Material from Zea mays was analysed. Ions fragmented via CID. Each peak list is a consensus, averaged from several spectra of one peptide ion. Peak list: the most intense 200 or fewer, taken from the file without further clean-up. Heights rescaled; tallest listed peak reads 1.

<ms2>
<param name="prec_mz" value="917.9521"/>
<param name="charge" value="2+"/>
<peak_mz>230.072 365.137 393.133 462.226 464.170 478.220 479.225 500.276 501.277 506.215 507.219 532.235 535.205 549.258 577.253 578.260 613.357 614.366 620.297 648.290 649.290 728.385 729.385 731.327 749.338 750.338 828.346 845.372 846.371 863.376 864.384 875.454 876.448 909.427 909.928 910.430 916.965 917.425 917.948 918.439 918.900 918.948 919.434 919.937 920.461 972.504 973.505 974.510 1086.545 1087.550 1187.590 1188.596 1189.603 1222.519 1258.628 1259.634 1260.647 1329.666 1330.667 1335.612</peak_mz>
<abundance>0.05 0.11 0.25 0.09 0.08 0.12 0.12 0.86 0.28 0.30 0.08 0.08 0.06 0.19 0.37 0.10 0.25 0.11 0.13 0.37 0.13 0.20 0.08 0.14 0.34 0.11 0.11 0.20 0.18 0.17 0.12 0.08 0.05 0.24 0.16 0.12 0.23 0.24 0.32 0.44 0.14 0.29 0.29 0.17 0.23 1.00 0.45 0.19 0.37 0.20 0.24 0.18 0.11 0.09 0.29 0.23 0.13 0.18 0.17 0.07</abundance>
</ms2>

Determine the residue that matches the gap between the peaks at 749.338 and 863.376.
Taking the difference yields 114.038, in agreement with asparagine (N), residue mass 114.043.

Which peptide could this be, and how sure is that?
DGGYLAATNPFDIPVER
Confidence in the match: secure

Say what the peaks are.
230.07 → b3
365.14 → a4
393.13 → b4
478.22 → a5
500.28 → y4
501.28 → y4 isotope
506.22 → b5
507.22 → b5 isotope
549.26 → a6
577.25 → b6
578.26 → b6 isotope
613.36 → y5
614.37 → y5 isotope
620.30 → a7
648.29 → b7
649.29 → b7 isotope
728.39 → y6
729.39 → y6 isotope
731.33 → b8-H2O
749.34 → b8
750.34 → b8 isotope
845.37 → b9-H2O
846.37 → b9-H2O isotope
863.38 → b9
864.38 → b9 isotope
875.45 → y7
876.45 → y7 isotope
909.43 → p-NH3++
909.93 → p-NH3++ isotope
910.43 → p-NH3++ 2nd isotope
917.95 → p++
918.44 → p++ isotope
918.95 → p++ 2nd isotope
919.43 → p++ 3rd isotope
972.50 → y8
973.51 → y8 isotope
974.51 → y8 2nd isotope
1086.55 → y9
1087.55 → y9 isotope
1187.59 → y10
1188.60 → y10 isotope
1189.60 → y10 2nd isotope
1222.52 → b12
1258.63 → y11
1259.63 → y11 isotope
1260.65 → y11 2nd isotope
1329.67 → y12
1330.67 → y12 isotope
1335.61 → b13